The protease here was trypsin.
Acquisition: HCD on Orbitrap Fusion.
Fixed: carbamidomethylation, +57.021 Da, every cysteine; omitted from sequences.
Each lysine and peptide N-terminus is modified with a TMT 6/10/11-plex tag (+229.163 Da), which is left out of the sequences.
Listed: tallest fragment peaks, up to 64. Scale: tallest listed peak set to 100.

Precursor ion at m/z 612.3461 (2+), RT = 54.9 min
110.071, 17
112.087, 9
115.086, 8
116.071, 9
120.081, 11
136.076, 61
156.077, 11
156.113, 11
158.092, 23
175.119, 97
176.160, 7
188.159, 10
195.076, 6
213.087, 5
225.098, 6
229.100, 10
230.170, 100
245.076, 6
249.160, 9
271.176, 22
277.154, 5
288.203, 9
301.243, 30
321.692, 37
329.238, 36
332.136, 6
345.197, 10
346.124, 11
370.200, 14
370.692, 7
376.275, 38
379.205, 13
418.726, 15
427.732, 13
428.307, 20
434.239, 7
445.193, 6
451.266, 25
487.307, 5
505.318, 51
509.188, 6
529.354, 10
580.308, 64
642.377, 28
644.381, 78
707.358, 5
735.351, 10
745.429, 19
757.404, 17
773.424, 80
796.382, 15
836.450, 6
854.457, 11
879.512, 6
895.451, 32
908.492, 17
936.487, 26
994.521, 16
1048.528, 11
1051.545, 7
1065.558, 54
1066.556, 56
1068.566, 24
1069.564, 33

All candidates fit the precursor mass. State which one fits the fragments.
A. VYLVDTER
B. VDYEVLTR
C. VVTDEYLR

Selected: C, VVTDEYLR. Matched b and y ions by option: 3 for A, 3 for B and 12 for C.

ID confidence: 99%
Ion assignments:
175.119 → y1
288.203 → y2
451.266 → y3
580.308 → y4
796.382 → y6
895.451 → y7
329.238 → b1
428.307 → b2
529.354 → b3
644.381 → b4
773.424 → b5
936.487 → b6
158.092 → y1-NH3
271.176 → y2-NH3
434.239 → y3-NH3
301.243 → a1
745.429 → a5
908.492 → a6
245.076 → internal DE
249.160 → internal YL-CO
277.154 → internal YL
346.124 → internal TDE
445.193 → internal VTDE
509.188 → internal TDEY
112.087 → imm. R-NH3
136.076 → imm. Y
230.170 → intact tag